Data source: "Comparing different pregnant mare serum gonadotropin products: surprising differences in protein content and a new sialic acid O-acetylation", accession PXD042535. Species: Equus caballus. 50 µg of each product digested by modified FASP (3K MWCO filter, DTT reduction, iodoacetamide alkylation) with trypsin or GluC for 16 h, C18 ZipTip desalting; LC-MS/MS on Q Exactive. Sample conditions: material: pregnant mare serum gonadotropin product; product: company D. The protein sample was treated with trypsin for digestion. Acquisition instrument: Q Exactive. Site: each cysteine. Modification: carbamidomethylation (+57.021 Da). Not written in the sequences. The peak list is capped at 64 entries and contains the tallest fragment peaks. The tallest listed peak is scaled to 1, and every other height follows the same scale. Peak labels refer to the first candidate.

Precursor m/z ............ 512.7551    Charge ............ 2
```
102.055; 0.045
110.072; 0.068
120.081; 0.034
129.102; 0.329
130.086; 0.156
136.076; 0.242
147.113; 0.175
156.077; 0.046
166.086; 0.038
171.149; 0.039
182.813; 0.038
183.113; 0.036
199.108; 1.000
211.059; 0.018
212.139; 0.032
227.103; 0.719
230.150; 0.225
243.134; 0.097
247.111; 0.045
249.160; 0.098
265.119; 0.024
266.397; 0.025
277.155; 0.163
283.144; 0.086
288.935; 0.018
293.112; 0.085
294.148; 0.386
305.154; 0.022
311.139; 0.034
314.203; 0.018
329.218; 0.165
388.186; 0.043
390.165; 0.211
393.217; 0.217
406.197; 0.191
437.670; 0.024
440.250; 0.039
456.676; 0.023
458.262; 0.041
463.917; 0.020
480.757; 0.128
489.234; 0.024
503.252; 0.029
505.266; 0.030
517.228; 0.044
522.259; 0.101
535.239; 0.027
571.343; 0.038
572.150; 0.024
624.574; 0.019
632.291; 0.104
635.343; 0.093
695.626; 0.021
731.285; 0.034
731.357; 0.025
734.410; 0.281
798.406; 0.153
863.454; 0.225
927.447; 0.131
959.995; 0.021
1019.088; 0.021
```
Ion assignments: 102.055 is imm E | 129.102 is y1-H2O | 130.086 is y1-NH3 | 136.076 is imm Y | 147.113 is y1 | 199.108 is a2 | 227.103 is b2 | 230.150 is y2-CH4SO | 243.134 is internal-LE | 247.111 is internal-VM(+15.99) | 249.160 is internal-YL-CO | 265.119 is internal-EY-CO | 277.155 is internal-YL | 293.112 is internal-EY | 294.148 is y2 | 329.218 is y3-CH4SO | 388.186 is internal-EYL-H2O | 390.165 is b3 | 393.217 is y3 | 406.197 is internal-EYL | 458.262 is y4-CH4SO | 480.757 is precursor-CH4SO 2+ | 489.234 is internal-LEVM(+15.99) | 503.252 is b4 | 505.266 is internal-YLEV | 522.259 is y4 | 535.239 is internal-EYLE | 571.343 is y5-CH4SO | 632.291 is b5 | 635.343 is y5 | 731.357 is b6 | 734.410 is y6-CH4SO | 798.406 is y6 | 863.454 is y7-CH4SO | 927.447 is y7
Candidate: PEYLEVM(+15.99)K
Confidence: 99%
Molecular formula: C46H73N9O15S
Share of listed intensity explained: 88%
Cleavages seen: 7 of 7
Protein's organism: Equus caballus
Neutral mass: 1023.496 Da
Stretches of unproven order: none